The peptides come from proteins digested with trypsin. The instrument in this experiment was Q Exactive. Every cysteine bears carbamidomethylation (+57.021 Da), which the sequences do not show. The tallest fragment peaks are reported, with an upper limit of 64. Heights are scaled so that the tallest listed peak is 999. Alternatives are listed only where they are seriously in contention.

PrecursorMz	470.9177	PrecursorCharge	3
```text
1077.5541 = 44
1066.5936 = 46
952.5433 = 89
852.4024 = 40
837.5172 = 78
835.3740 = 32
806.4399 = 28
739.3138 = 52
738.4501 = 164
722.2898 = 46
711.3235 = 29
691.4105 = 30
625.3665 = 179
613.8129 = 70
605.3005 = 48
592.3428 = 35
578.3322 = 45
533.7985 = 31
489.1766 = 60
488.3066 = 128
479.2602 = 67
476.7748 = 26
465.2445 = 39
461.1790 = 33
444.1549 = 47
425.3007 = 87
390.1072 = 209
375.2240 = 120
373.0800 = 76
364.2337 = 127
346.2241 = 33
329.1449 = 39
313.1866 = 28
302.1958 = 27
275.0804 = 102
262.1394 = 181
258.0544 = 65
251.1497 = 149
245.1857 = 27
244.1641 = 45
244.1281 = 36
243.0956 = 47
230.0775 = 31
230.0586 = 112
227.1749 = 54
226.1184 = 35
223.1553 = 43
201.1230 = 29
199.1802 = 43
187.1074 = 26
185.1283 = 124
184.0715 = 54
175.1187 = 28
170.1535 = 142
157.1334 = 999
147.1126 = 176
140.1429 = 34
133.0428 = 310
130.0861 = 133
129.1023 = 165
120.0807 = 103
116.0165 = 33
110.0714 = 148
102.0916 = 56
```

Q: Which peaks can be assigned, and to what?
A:
| m/z | ion |
|---|---|
| 147.1126 | y1 |
| 262.1394 | y2 |
| 375.2240 | y3 |
| 488.3066 | y4 |
| 625.3665 | y5 |
| 313.1866 | y5^2 |
| 738.4501 | y6 |
| 837.5172 | y7 |
| 952.5433 | y8 |
| 476.7748 | y8^2 |
| 1066.5936 | y9 |
| 533.7985 | y9^2 |
| 613.8129 | y10^2 |
| 185.1283 | b2 |
| 129.1023 | y1-18 |
| 130.0861 | y1-17 |
| 244.1281 | y2-18 |
| 605.3005 | y10-17^2 |
| 157.1334 | a2 |
| 465.2445 | prec-17^3 |
| 199.1802 | int(LL-28) |
| 223.1553 | int(LH-28) |
| 227.1749 | int(LL) |
| 230.0775 | int(ND) |
| 251.1497 | int(LH) |
| 275.0804 | int(CN) |
| 329.1449 | int(NDV) |
| 364.2337 | int(LHL) |
| 390.1072 | int(CND) |
| 479.2602 | int(HLLD) |
| 489.1766 | int(CNDV) |
| 110.0714 | immonium H |
| 133.0428 | immonium C(cam) |

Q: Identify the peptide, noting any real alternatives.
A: AICNDVLHLLDK (prob. 99%)

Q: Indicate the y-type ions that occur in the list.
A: y1, y2, y3, y4, y5, y6, y7, y8, y9 and y10.

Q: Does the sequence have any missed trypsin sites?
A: Missed sites: 0.

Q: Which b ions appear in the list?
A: b2.

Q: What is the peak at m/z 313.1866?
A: m/z 313.1866: y5^2, the last 5 residues (HLLDK), charge 2+.